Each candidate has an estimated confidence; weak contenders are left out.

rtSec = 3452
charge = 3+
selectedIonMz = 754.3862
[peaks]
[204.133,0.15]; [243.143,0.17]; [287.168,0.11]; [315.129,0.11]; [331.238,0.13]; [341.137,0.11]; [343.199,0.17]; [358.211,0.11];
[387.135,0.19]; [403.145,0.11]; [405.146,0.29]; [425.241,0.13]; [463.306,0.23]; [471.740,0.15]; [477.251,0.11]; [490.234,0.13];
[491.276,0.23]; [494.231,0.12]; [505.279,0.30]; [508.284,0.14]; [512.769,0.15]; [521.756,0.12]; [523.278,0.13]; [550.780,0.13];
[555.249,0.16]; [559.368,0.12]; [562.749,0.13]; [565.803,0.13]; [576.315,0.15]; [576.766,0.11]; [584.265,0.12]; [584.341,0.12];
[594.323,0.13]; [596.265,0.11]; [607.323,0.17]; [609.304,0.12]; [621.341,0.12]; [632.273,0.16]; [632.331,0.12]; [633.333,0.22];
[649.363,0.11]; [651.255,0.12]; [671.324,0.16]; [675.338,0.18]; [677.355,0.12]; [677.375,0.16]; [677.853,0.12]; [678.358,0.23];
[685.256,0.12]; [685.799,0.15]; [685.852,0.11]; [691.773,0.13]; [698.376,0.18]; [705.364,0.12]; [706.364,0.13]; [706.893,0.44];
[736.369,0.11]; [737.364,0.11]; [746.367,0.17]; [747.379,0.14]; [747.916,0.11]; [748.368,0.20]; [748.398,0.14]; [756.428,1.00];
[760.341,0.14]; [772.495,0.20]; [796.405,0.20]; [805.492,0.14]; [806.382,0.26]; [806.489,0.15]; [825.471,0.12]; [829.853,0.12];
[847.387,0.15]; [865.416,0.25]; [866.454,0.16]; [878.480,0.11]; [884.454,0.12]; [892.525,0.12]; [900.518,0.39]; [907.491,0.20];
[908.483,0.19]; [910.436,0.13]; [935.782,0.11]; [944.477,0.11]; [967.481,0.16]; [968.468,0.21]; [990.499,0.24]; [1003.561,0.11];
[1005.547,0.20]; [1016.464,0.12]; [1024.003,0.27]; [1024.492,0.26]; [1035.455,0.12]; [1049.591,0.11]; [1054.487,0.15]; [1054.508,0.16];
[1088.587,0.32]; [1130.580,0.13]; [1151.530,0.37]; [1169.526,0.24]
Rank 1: TLQIIHVSEADSGNYQC(pam)IAK - near certain
Modifications: propionamide on C17 | Monoisotopic mass: 2260.1158 Da | Precursor error: +9.3 ppm | Cleavages seen: 12 of 19 | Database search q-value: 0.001 | Protein: Neuronal cell adhesion molecule (NRCAM, Q92823) | Position in protein: 324-343 | Precursor neutral mass: 2260.137 Da | Residues whose order the peaks leave open: T1-L2, I4-V7, E9-A10, I18-K20
Labelled peaks:
331.238 → y3 +IAK
505.279 → y4 +C(pam)
633.333 → y5 +Q
796.405 → y6 +Y
910.436 → y7 +N
967.481 → y8 +G
1054.508 → y9 +S
1169.526 → y10 +D
1024.003 → y18^2
343.199 → b3 +TLQ
805.492 → b7
892.525 → b8 +S
1151.530 → y10-H2O
1003.561 → b9-H2O
806.382 → b15-NH3^2
748.368 → precursor-H2O^3
806.489 → b7 isotope
Probable co-eluting peptide: C(pam)TELNQAWSSLGK, 2+, precursor 754.36. Ions: y2 204.133, b3 405.146, b5 632.273, y7 748.398, y9 990.499

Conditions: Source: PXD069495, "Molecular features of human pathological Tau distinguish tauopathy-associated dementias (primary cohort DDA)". Sample source (organism): Homo sapiens. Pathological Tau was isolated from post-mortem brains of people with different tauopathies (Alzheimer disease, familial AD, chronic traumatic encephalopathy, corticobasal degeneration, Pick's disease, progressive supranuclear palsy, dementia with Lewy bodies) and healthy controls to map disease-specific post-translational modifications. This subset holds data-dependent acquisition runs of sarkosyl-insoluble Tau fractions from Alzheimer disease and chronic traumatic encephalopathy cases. Proteolysis: trypsin. The peptides were measured on timsTOF Pro.